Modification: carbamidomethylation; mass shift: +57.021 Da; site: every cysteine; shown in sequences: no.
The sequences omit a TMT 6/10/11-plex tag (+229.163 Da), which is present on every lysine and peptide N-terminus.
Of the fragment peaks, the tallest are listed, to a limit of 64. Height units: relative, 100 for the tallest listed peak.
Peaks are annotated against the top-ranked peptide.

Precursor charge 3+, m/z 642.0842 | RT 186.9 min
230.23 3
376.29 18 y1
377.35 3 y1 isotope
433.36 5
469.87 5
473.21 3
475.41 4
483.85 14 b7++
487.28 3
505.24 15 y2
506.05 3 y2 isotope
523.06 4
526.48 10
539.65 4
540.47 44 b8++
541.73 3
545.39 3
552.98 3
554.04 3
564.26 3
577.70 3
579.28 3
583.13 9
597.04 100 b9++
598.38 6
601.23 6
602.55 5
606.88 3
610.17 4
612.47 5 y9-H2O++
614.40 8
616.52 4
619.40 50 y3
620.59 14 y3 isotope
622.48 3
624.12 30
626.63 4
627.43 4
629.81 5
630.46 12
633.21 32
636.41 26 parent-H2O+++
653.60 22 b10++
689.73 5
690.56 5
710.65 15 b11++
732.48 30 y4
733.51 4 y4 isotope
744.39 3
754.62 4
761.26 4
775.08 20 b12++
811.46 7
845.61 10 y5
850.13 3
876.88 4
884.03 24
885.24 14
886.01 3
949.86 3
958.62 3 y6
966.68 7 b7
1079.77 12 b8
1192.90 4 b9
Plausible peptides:
* SRPLLGLILLNEK (0.99)
Precursor error: +1.1 ppm; Matched intensity: 60%; Backbone bonds with an ion: 6 of 12; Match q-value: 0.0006; Precursor neutral mass: 1923.231 Da; Specificity: one end was not made by the enzyme; Order not shown by the fragments: S1-L7

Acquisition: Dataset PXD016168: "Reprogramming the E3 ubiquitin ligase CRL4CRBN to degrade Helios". Sample organism: Homo sapiens. Conditions of this sample: run type: fraction series; strain: Jurkat; material: cells; health: T-cell acute lymphoblastic leukemia cell line; time: 4 hours; tmt channels: vehicle (DMSO) x3, ALV1 1 µM, ALV2 1 µM; fraction: 8. Proteolytic enzyme: trypsin. Acquired on Orbitrap Fusion Lumos with CID. MS2 resolution: low (0.5 m/z tolerance).